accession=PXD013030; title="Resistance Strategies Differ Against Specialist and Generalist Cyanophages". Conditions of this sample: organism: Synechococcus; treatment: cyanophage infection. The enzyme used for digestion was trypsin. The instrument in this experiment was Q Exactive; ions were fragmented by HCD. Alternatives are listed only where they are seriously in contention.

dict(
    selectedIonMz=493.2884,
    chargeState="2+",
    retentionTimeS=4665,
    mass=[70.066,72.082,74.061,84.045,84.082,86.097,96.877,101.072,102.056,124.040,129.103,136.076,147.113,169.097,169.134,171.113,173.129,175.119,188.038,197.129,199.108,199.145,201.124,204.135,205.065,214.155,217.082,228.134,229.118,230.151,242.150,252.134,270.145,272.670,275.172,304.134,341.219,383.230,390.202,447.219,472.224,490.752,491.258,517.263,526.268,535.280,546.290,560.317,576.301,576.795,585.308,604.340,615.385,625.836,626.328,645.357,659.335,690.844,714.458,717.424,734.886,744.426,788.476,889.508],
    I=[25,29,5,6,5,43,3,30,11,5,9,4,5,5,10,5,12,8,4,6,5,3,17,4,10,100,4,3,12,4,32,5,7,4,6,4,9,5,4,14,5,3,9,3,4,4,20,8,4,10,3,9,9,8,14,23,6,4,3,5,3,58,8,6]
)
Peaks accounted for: 147.113 = y1, 390.202 = y3, 447.219 = y4, 546.290 = y5, 645.357 = y6, 744.426 = y7, 242.150 = b2, 341.219 = b3, 129.103 = y1-18, 101.072 = a1, 214.155 = a2, 199.145 = internal VV, 72.082 = immonium V, 84.045 = immonium E-18, 84.082 = immonium K-17, 86.097 = immonium L/I, 102.056 = immonium E
Top hit: (+57.02)-AIVVVGNEK
Match probability: 0.65
Could also be: none